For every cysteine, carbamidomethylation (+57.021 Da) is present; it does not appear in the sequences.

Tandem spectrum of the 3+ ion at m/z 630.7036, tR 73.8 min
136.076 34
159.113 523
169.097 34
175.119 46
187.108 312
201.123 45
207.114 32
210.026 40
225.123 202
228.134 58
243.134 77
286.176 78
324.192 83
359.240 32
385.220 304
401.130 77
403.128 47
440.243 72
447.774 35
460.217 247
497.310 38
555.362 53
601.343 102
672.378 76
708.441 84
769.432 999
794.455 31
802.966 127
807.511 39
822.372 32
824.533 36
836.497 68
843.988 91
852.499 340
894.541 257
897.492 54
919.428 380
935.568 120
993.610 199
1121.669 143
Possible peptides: {"SVVIRPLEVQPANQLAR": 0.99}
Calculated mass: 1889.0847 Da | Share of listed intensity explained: 75% | Cleavages seen: 10 of 16 | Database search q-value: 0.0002 | Protein match: Eftu-2 (WBGene00278458, A0A2A6BWD8)
Fragment assignments:
159.113 a2
169.097 b2-H2O
175.119 y1
187.108 b2
225.123 int(LE-H2O)
228.134 int(VQ)
243.134 int(LE)
286.176 b3
359.240 y3
385.220 y7++
447.774 b8++
497.310 b9++
555.362 b5
601.343 y5
672.378 y6
769.432 y7
794.455 y14-NH3++
802.966 y14++
843.988 y15-NH3++
852.499 y15++
894.541 b8
897.492 y8
993.610 b9
1121.669 b10

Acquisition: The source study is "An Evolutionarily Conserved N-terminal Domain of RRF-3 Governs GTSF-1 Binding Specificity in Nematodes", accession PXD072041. The study's record names Caenorhabditis briggsae and Pristionchus pacificus. The study tests whether the nematode GTSF-1 binds the RNA-dependent RNA polymerase RRF-3, rather than PIWI, across nematode species, and maps the binding domain. Immunoprecipitation with mass spectrometry of GTSF-1 from gravid adult lysates of C. briggsae and P. pacificus was compared with rabbit IgG control pull-downs or gtsf-1 deletion animals, with 4 biological replicates. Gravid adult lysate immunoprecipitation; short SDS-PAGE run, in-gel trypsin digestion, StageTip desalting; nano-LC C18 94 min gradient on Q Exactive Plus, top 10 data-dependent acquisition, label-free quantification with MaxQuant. Experimental condition: material: whole animals (gravid adults); genotype: wild type; treatment: IgG control (rabbit IgG); time: adult; extract: immunoprecipitation. Cleaved with trypsin. Acquired on Q Exactive Plus with HCD.